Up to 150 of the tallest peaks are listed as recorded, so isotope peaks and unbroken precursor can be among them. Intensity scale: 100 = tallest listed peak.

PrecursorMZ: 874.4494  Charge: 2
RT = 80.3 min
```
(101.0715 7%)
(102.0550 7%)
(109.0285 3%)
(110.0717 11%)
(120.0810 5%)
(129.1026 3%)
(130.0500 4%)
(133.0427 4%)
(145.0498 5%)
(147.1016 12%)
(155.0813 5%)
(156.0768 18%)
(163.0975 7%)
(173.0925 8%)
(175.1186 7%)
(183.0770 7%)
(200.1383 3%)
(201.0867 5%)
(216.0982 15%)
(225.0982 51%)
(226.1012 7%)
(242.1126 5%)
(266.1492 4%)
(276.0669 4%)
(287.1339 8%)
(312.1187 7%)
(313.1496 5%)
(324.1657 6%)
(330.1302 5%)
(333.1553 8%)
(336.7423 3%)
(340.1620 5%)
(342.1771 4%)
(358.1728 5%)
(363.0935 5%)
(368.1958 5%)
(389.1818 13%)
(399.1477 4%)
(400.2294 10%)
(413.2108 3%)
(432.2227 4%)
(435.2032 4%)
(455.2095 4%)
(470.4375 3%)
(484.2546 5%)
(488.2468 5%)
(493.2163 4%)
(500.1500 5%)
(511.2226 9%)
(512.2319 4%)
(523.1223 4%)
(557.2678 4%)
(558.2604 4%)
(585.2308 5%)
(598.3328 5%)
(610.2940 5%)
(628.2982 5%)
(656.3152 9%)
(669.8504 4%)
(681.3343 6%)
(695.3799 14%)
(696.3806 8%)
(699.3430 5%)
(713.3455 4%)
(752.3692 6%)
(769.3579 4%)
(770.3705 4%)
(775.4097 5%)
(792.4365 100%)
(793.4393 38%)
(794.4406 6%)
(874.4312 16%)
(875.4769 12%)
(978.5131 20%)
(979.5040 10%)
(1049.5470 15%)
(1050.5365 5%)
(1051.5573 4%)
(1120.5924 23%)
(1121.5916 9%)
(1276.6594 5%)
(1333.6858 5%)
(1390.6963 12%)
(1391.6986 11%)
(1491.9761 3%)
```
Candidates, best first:
* SGAAAGGGVAAWPPPTPQR	99%
Mods: none
Chemical formula: C77H118N24O23
Theoretical neutral mass: 1746.8802 Da
Precursor error: +2.3 ppm
Share of listed intensity explained: 51%
Cleavages seen: 13 of 18
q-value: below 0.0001
Protein's organism: Chlamydomonas reinhardtii
Matched peaks: 101.0715 (Q immonium), 175.1186 (y1), 216.0982 (b3), 287.1339 (b4), 340.1620 (b5-H2O), 358.1728 (b5), 400.2294 (y3), 484.2546 (y4-NH3), 511.2226 (b8-H2O), 598.3328 (y5), 610.2940 (b9-H2O), 628.2982 (b9), 681.3343 (b10-H2O), 695.3799 (y6), 696.3806 (y6 isotope), 699.3430 (b10), 752.3692 (b11-H2O), 770.3705 (b11), 775.4097 (y7-NH3), 792.4365 (y7), 793.4393 (y7 isotope), 794.4406 (y7 2nd isotope), 978.5131 (y8), 1049.5470 (y9), 1120.5924 (y10), 1121.5916 (y10 isotope), 1276.6594 (y12), 1333.6858 (y13), 1390.6963 (y14), 1391.6986 (y14 isotope)

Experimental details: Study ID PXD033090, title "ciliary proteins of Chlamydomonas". The origin of the sample is Chlamydomonas reinhardtii. Conditions of this sample: strain: 21gr (CC-1690, mt+); genotype: wild type; material: cilia. Digestion protease: trypsin. These are HCD spectra acquired on Q Exactive HF.